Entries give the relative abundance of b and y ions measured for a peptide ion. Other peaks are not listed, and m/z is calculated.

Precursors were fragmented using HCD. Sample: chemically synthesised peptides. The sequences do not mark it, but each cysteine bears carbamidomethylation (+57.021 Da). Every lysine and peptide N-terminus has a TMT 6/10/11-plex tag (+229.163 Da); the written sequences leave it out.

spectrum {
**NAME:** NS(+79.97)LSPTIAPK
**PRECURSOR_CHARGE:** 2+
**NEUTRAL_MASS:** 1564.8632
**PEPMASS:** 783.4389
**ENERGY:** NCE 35
m/z rel_int Ion
344.213 210 b1+
376.276 170 y1+
473.328 999 y2+
511.211 40 b2+
544.366 310 y3+
657.450 60 y4+
711.328 30 b4+
758.497 30 y5+
855.550 220 y6+
942.582 110 y7+
1055.666 40 y8+
1093.549 30 b8+
}

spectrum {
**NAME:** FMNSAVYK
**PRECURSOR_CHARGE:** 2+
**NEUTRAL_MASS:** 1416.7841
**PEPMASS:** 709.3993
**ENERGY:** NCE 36
m/z rel_int Ion
376.276 799 y1+
377.239 839 b1+
508.279 390 b2+
539.339 999 y2+
622.322 410 b3+
638.407 420 y3+
780.391 979 b5+
796.477 360 y5+
879.460 789 b6+
910.520 420 y6+
1041.560 490 y7+
1042.523 370 b7+
}

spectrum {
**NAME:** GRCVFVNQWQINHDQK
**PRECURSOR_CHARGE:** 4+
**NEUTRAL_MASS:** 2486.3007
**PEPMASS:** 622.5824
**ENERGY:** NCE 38
m/z rel_int Ion
222.150 40 b2++
287.192 20 b1+
302.165 70 b3++
351.700 20 b4++
376.276 599 y1+
378.714 370 y4++
425.234 160 b5++
435.735 80 y5++
443.293 20 b2+
474.768 140 b6++
492.277 40 y6++
504.334 749 y2+
531.789 370 b7++
556.307 30 y7++
595.819 999 b8++
603.323 40 b3+
619.361 679 y3+
661.998 70 b14+++
688.858 380 b9++
752.888 470 b10++
756.420 190 y4+
809.430 80 b11++
849.460 40 b5+
866.451 80 b12++
870.463 140 y5+
983.547 60 y6+
1062.572 40 b7+
1190.630 40 b8+
}

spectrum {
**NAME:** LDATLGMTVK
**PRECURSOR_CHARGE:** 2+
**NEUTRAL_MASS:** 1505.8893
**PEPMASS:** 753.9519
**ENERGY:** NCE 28
m/z rel_int Ion
343.254 400 b1+
376.276 739 y1+
458.281 999 b2+
475.344 140 y2+
529.318 340 b3+
576.392 360 y3+
630.366 300 b4+
707.432 130 y4+
743.450 519 b5+
764.454 869 y5+
800.472 200 b6+
877.538 270 y6+
931.512 290 b7+
978.586 190 y7+
1032.560 220 b8+
1049.623 689 y8+
1131.628 250 b9+
1164.650 290 y9+
}

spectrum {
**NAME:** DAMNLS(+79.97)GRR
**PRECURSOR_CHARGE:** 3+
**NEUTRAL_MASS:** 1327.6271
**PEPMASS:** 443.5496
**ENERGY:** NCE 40
m/z rel_int Ion
166.114 20 y2++
175.119 529 y1+
194.624 80 y3++
331.220 10 y2+
345.197 390 b1+
388.242 270 y3+
416.234 999 b2+
547.275 440 b3+
661.318 230 b4+
}

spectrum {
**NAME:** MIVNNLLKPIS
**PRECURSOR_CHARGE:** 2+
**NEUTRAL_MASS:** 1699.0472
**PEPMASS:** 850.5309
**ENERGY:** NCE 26
m/z rel_int Ion
316.187 40 y3+
361.211 80 b1+
474.295 110 b2+
573.363 80 b3+
673.445 110 y4+
687.406 50 b4+
692.941 999 b8++
786.529 110 y5+
798.010 380 b10++
801.449 60 b5+
899.613 20 y6+
914.533 90 b6+
1013.656 50 y7+
1027.617 90 b7+
1127.699 100 y8+
1226.767 130 y9+
1339.851 60 y10+
1384.875 60 b8+
}

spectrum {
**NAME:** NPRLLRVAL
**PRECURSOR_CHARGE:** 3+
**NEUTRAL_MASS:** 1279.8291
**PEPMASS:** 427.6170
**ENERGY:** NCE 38
m/z rel_int Ion
132.102 375 y1+
203.139 180 y2+
299.187 472 b3++
344.213 999 b1+
355.729 208 b4++
412.271 347 b5++
420.793 250 y7++
441.266 83 b2+
458.309 486 y4+
469.319 513 y8++
490.322 28 b6++
571.393 402 y5+
684.477 305 y6+
710.451 14 b4+
823.535 42 b5+
}

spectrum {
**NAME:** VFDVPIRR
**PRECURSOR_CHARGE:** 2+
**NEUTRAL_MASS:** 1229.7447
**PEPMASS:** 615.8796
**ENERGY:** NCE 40
m/z rel_int Ion
175.119 879 y1+
271.182 30 y4++
320.716 20 y5++
329.239 230 b1+
331.220 10 y2+
476.307 100 b2+
528.824 20 b7++
541.357 40 y4+
591.334 999 b3+
640.425 150 y5+
690.402 300 b4+
755.452 10 y6+
787.455 60 b5+
900.539 60 b6+
902.521 50 y7+
}

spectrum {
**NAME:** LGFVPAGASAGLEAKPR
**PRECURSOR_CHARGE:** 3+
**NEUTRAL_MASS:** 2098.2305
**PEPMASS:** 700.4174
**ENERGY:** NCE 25
m/z rel_int Ion
272.172 100 y2+
343.254 250 b1+
350.737 350 y4++
400.276 100 b2+
547.344 170 b3+
646.413 589 b4+
678.893 90 y12++
727.420 999 y13++
829.509 140 y5+
850.488 90 y15++
871.524 90 b7+
878.999 539 y16++
914.540 320 b15++
942.593 210 y6+
999.615 220 y7+
1157.684 140 y9+
1399.778 150 b13+
}

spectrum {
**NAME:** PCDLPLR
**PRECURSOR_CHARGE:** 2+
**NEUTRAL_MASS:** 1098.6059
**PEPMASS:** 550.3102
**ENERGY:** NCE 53
m/z rel_int Ion
175.119 819 y1+
288.203 40 y2+
385.256 200 y3+
487.254 120 b2+
498.340 340 y4+
602.281 999 b3+
613.367 20 y5+
715.365 50 b4+
}

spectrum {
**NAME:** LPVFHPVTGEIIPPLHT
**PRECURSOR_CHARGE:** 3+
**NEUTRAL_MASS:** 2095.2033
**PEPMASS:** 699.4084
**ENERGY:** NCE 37
m/z rel_int Ion
257.124 370 y2+
343.254 340 b1+
370.208 20 y3+
412.255 390 b5++
440.307 30 b2+
460.781 90 b6++
467.261 80 y4+
510.316 200 b7++
539.375 250 b3+
560.839 80 b8++
564.314 999 y5+
589.350 80 b9++
637.361 20 y12++
653.871 859 b10++
677.398 50 y6+
686.444 709 b4+
710.414 549 b11++
766.956 220 b12++
815.482 30 b13++
823.503 400 b5+
864.008 10 b14++
976.546 30 y9+
1019.624 20 b7+
1077.594 50 y10+
1176.662 10 y11+
1273.715 30 y12+
1306.736 20 b10+
1419.820 30 b11+
1532.904 40 b12+
}

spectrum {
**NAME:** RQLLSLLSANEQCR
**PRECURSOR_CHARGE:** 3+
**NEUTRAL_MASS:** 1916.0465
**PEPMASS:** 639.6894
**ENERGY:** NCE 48
m/z rel_int Ion
175.119 864 y1+
193.639 354 b1++
257.669 770 b2++
314.211 603 b3++
335.150 260 y2+
370.753 416 b4++
386.271 583 b1+
389.169 31 y6++
414.269 999 b5++
463.208 395 y3+
470.811 385 b6++
514.330 146 b2+
527.353 177 b7++
570.869 114 b8++
592.251 114 y4+
606.387 21 b9++
627.414 177 b3+
663.409 21 b10++
706.294 156 y5+
740.498 104 b4+
777.331 146 y6+
827.530 229 b5+
864.363 354 y7+
940.614 94 b6+
977.447 114 y8+
1090.531 21 y9+
1177.563 31 y10+
}